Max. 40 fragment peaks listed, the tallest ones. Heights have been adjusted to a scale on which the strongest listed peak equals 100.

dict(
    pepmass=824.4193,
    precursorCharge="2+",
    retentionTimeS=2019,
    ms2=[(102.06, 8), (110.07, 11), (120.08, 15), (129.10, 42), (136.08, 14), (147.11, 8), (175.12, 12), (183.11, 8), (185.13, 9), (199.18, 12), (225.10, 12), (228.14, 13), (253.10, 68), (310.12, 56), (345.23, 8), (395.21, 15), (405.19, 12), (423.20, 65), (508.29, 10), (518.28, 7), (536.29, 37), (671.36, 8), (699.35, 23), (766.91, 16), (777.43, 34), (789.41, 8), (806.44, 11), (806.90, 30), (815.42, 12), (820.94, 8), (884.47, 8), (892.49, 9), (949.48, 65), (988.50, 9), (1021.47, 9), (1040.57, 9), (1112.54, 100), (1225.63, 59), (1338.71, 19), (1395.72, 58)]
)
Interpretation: DHGLLYGDGVFEGIR (fairly confident, 90%)
Elemental formula: C74H110N20O23; Theoretical neutral mass: 1646.8053 Da; Share of listed intensity explained: 80%; Bonds covered: 9 of 14; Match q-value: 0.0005; Neutral mass: 1646.824 Da; Specificity: one end was not made by the enzyme; Stretches of unproven order: G7-D8, G9-E12, G13-I14
Ions assigned: {"102.06": "imm E", "110.07": "imm H", "120.08": "imm F", "136.08": "imm Y", "175.12": "y(1)+", "225.10": "a(2)+", "253.10": "b(2)+", "310.12": "b(3)+", "345.23": "y(3)+", "395.21": "a(4)+", "405.19": "b(4)-H2O+", "423.20": "b(4)+", "508.29": "a(5)+", "518.28": "b(5)-H2O+", "536.29": "b(5)+", "671.36": "a(6)+", "699.35": "b(6)+", "766.91": "y(14)++", "777.43": "y(7)+", "815.42": "precursor-H2O++", "949.48": "y(9)+", "1112.54": "y(10)+", "1225.63": "y(11)+", "1338.71": "y(12)+", "1395.72": "y(13)+"}

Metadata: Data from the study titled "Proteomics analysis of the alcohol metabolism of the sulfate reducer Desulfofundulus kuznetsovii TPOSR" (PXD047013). Sample organism: Desulfofundulus sp. TPOSR. Recorded for this sample: strain: TPOSR (DSM 110707); genome: GCF_011393055.1; material: cells; treatment: methanol (20 mM) as electron donor; time: mid-exponential phase. Enzymatic digestion was performed using trypsin. Fragmentation: HCD; instrument: Orbitrap Exploris 480.